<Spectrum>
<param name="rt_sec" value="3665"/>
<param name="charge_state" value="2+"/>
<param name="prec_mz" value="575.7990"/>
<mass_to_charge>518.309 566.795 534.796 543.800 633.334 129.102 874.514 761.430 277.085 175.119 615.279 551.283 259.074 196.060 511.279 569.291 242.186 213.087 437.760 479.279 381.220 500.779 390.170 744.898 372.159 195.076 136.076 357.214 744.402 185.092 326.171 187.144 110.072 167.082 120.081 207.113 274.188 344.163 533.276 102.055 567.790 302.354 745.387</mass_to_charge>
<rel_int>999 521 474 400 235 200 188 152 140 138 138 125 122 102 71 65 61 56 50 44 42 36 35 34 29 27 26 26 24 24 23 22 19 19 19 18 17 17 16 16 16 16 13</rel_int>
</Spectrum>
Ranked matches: {"EM(+15.99)LKDPFVR": "firm, 99%"}
Calculated mass: 1149.5852 Da; Precursor error: -1.5 ppm; Intensity explained: 75%; Bonds covered: 7 of 8; Protein: Serine/threonine-protein kinase MRCK gamma (CDC42BPG, Q6DT37); Species: Homo sapiens; Observed mass: 1149.583 Da
Fragment assignments: 518.31 -> y4, 566.80 -> precursor-H2O++, 543.80 -> precursor-CH4SO++, 633.33 -> y5, 874.51 -> y7, 761.43 -> y6, 277.09 -> b2, 175.12 -> y1, 615.28 -> b5-H2O, 259.07 -> b2-H2O, 511.28 -> y8++, 569.29 -> b5-CH4SO, 242.19 -> internal-LK, 213.09 -> b2-CH4SO, 437.76 -> y7++, 479.28 -> y8-CH4SO++, 381.22 -> y6++, 390.17 -> b3, 372.16 -> b3-H2O, 357.21 -> internal-LKD, 744.40 -> y6-NH3, 326.17 -> b3-CH4SO, 120.08 -> immonium F, 274.19 -> y2, 102.06 -> a1

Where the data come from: The sample derives from Homo sapiens. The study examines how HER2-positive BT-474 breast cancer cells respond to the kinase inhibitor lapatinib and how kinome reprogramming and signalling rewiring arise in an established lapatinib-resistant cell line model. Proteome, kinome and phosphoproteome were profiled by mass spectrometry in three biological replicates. Experimental condition: material: cultured breast cancer cells. The proteins had been digested by trypsin. Fragmentation = HCD.